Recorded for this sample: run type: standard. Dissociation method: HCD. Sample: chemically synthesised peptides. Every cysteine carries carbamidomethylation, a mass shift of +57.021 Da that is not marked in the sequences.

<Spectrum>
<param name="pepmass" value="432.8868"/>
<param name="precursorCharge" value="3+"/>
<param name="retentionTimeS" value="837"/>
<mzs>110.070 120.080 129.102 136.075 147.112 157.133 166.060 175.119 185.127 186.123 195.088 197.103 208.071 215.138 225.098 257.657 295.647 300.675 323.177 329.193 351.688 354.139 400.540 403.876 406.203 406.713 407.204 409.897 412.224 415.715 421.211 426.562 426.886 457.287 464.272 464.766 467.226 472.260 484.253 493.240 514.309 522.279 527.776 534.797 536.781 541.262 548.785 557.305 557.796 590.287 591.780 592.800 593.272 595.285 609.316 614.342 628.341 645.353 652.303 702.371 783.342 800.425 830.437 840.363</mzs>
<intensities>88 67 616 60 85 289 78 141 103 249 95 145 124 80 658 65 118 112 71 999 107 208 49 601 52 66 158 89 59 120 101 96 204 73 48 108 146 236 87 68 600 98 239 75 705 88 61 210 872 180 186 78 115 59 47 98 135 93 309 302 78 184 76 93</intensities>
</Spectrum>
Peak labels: 329.193 y3, 536.781 y10(2+), 225.098 b2, 403.876 y11(3+), 514.309 y5, 652.303 b6, 702.371 y7, 186.123 int GK, 527.776 y10-18(2+), 472.260 y9(2+), 354.139 b3, 426.886 prec-18(3+), 407.204 y8-17(2+), 467.226 b4, 197.103 a2, 175.119 y1, 415.715 y8(2+), 351.688 y7(2+), 840.363 b8, 645.353 y6, 110.070 imm H, 783.342 b7, 830.437 y8, 457.287 y4, 323.177 y6(2+), 257.657 y5(2+), 595.285 b5
Matches:
1. SHELQGMGKPGR | near certain, 99%
Monoisotopic mass: 1295.6405 Da; Mass error: -1.4 ppm; Explained intensity: 57%; Bond coverage: 10 of 11; Measured neutral mass: 1295.639 Da; Residues whose order the peaks leave open: P10-G11